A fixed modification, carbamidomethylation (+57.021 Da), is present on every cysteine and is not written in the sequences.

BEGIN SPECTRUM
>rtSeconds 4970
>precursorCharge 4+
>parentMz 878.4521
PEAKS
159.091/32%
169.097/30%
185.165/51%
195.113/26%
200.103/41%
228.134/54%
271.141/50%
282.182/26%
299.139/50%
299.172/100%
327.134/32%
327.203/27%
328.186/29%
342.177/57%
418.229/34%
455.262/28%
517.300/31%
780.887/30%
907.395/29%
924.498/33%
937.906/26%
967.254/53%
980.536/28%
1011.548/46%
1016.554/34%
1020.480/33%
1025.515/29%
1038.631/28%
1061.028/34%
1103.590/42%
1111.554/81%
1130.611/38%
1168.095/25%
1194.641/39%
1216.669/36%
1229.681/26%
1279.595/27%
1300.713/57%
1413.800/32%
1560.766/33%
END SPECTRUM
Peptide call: LVDVSYGGENGFNQAIELAAESLQNVKFIQEK
Conf.: 60%
Also possible: something else [40%]
Precursor neutral mass: 3509.779 Da
Labelled peaks:
- a2, 185.165
- b3, 328.186
- y4, 517.300
- y17++, 980.536
- y10-NH3, 1229.681

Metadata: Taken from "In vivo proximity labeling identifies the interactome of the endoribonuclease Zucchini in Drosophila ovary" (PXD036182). The sample was sourced from Drosophila melanogaster. Conditions of this sample: material: ovary; genotype: transgenic Zucchini-TurboID; treatment: bait: Zucchini-TurboID; extract: streptavidin-enriched biotinylated peptides. Protease: trypsin. Fragmentation was carried out by HCD, with Orbitrap Eclipse as the instrument.